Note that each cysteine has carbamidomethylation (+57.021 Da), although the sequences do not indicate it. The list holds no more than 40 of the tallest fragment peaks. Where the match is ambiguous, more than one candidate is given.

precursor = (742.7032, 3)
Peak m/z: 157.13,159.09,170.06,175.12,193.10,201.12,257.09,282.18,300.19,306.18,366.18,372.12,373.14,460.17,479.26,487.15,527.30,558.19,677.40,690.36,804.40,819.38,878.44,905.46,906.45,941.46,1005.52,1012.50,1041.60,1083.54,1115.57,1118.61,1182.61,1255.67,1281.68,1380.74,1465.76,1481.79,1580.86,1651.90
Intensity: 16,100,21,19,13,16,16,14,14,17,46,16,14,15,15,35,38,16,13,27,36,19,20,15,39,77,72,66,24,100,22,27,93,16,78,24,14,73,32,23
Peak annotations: y1 +R 175.12, y5 527.30, y6 +Y 690.36, y7 +N 804.40, y8 +H 941.46, y9 +A 1012.50, y10 +A 1083.54, y11 +V 1182.61, y12 +V 1281.68, y13 +V 1380.74, y14 +T 1481.79, y15 +V 1580.86, y16 +A 1651.90, internal VT 201.12, internal VTV-18 282.18, internal VTV 300.19, internal DDAA 373.14, imm. W 159.09
Peptide: WSDDAAVTVVVAAHNYPGTPR
Posterior probability: 99%
Elemental formula: C99H148N28O31
Calculated mass: 2225.0865 Da
Error: +0.6 ppm
Intensity explained: 63%
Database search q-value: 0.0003
Source protein: Phosphoribosylamine--glycine ligase (purD, A0ABY3Z2V5)
Stretches of unproven order: W1-A5, P17-P20

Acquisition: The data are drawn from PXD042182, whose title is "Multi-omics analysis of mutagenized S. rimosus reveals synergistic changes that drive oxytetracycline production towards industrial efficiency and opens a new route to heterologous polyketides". The specimen is from Streptomyces rimosus subsp. rimosus. Sample conditions: material: cells. enzyme=trypsin. The mass spectrometer was Q Exactive HF. The software merged each recognised isotope cluster into one peak at charge 1.